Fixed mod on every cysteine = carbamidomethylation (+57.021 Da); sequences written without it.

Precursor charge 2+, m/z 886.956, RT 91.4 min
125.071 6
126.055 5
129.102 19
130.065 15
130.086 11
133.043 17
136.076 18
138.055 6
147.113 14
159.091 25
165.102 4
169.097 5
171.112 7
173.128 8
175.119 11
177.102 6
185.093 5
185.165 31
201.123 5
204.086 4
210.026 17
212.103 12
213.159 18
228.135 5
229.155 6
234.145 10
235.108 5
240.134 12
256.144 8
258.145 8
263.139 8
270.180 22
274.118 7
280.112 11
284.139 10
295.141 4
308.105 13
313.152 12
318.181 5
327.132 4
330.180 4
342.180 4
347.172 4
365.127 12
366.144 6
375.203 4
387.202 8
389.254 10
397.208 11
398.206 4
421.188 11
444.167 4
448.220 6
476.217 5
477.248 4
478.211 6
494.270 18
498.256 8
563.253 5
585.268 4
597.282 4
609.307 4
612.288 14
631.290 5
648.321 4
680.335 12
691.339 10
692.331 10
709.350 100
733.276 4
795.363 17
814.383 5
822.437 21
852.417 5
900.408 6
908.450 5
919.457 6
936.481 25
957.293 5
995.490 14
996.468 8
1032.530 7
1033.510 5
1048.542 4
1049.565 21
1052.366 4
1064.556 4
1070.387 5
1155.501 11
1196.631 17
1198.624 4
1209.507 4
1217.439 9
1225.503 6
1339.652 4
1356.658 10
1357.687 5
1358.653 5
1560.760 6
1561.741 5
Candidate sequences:
1) VLGFCFLNLPNTYSK [99%]
Modified residues: only the fixed ones
Calculated mass: 1771.8967 Da
Share of listed intensity explained: 54%
Bond coverage: 12 of 14
Precursor neutral mass: 1771.897 Da
Order taken from the database: V1-L2, P10-N11
Ion assignments: 147.113 = y1+, 234.145 = y2+, 397.208 = y3+, 498.256 = y4+, 709.350 = y6+, 822.437 = y7+, 936.481 = y8+, 1049.565 = y9+, 1196.631 = y10+, 1356.658 = y11+, 1560.760 = y13+, 213.159 = b2+, 270.180 = b3+, 1064.556 = b9+, 129.102 = y1-H2O+, 130.086 = y1-NH3+, 691.339 = y6-H2O+, 692.331 = y6-NH3+, 919.457 = y8-NH3+, 1032.530 = y9-NH3+, 1339.652 = y11-NH3+, 185.165 = a2+, 171.112 = LG internal, 212.103 = PN internal, 228.135 = LN internal, 280.112 = FC-CO internal, 295.141 = PNT-H2O internal, 308.105 = FC internal, 313.152 = PNT internal, 318.181 = LGF internal, 365.127 = GFC internal, 375.203 = FLN internal, 421.188 = CFL internal, 476.217 = PNTY internal, 478.211 = LGFC internal, 133.043 = imm C(cam), 136.076 = imm Y

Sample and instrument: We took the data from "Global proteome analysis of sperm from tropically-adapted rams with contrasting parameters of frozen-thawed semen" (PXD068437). The biological material was derived from Ovis aries. Conditions of this sample: strain: hair sheep. The digest was prepared with trypsin. Spectra from Q Exactive Plus.